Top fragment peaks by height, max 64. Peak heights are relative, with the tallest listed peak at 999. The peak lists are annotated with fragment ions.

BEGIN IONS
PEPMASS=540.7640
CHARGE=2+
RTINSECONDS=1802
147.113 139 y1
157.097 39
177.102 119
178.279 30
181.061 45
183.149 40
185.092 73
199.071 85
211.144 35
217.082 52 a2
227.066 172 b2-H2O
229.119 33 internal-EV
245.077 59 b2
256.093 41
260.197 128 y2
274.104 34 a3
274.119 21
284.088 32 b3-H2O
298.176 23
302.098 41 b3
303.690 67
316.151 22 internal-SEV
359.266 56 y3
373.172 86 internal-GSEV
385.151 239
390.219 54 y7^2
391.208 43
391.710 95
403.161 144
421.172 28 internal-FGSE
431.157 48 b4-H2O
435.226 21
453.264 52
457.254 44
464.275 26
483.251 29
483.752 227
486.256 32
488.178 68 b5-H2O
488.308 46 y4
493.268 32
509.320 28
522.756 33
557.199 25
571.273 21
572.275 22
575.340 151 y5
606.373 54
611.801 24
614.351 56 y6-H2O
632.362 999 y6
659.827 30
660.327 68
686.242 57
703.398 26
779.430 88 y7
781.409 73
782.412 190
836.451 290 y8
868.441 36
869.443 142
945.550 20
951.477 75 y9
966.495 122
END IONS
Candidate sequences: {"EDGFGSEVIK": "99%"}
PTMs: none
Calculated mass: 1079.5135 Da
Precursor mass error: -0.1 ppm
Share of listed intensity explained: 52%
Backbone bonds with an ion: 9 of 9
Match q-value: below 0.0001
Protein's organism: Homo sapiens
Residues whose order the peaks leave open: none

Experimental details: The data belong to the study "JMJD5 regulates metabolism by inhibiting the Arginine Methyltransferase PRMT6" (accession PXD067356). The study covers Homo sapiens and Mus musculus. Recorded for this sample: genotype: JMJD5 catalytically dead mutant. Digested with trypsin. The fragmentation method was HCD, and the measurements were made on Orbitrap Fusion Lumos.